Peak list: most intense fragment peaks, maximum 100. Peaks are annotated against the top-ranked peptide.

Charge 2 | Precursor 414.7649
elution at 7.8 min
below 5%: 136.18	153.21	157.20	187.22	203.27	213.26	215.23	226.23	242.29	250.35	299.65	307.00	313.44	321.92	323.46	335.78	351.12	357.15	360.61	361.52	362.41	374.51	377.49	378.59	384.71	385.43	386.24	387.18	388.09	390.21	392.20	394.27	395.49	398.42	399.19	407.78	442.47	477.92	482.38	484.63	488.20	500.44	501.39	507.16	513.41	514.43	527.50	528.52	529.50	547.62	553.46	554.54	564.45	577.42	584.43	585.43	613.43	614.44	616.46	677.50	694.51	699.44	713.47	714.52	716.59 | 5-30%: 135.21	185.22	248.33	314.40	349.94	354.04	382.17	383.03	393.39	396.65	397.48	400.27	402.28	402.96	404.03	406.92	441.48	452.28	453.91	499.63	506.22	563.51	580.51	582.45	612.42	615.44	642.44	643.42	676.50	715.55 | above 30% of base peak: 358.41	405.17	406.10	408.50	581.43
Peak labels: y1 153.21, y3 323.46, y5 581.43, y6 715.55, y6++ 358.41, b2 248.33, b5 577.42, b6 676.50, y1-H2O 135.21, precursor-H2O++ 406.10, y5 13C 582.45, b6 13C 677.50, y6 13C 716.59
Putative peptide: IK[Label:13C(6)]EEAVK[Label:13C(6)]
ID confidence: high, 99%
Formula: C24[13C]12H65N9O12 | Explained intensity: 38% | Source protein: Ribosomal L1 domain-containing protein 1 (RSL1D1, O76021) | Residues: 434-440 | Species: Homo sapiens

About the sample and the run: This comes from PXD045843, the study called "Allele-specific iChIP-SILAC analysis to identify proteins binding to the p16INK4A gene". The sample under study is from Homo sapiens. Recorded for this sample: strain: HCT116; material: cells; treatment: anti-FLAG immunoprecipitation (iChIP of p16INK4A locus). Protease: trypsin. The fragmentation method was CID, and the measurements were made on LTQ Orbitrap Velos. Expect fragment mass errors of up to 0.5 m/z.